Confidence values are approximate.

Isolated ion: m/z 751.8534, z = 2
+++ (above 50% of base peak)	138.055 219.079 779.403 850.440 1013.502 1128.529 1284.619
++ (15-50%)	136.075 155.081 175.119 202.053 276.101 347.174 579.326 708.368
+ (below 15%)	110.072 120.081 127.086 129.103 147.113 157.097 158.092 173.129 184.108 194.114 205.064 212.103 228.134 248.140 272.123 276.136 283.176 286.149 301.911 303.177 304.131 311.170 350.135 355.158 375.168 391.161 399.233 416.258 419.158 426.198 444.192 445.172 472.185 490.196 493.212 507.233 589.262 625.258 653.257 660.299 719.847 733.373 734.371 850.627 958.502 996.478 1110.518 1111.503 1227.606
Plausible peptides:
1. AM(+15.99)GVDYAAEYLQR: 0.99
Modifications: oxidation on M2; Formula: C65H99N17O22S; Precursor mass error: +3.4 ppm; Share of listed intensity explained: 75%; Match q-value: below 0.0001; Measured neutral mass: 1501.692 Da; Residues the ladder does not order: A1-M2
Peaks accounted for:
129.103 int GV-CO
136.075 imm Y
155.081 b2-CH4SO
157.097 int GV
158.092 y1-NH3
175.119 y1
205.064 int M(+15.99)G
212.103 b3-CH4SO
219.079 b2
272.123 int GVD
276.101 b3
286.149 y2-NH3
303.177 y2
304.131 int M(+15.99)GV
311.170 b4-CH4SO
347.174 a4
350.135 int DYA
375.168 b4
399.233 y3-NH3
416.258 y3
419.158 int M(+15.99)GVD
426.198 b5-CH4SO
472.185 b5-H2O
490.196 b5
579.326 y4
589.262 b6-CH4SO
653.257 b6
660.299 b7-CH4SO
708.368 y5
719.847 precursor-CH4SO^2
779.403 y6
850.440 y7
996.478 y8-NH3
1013.502 y8
1110.518 y9-H2O
1111.503 y9-NH3
1128.529 y9
1227.606 y10
1284.619 y11

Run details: enzyme=trypsin. Precursors were fragmented using HCD; instrument: Q Exactive.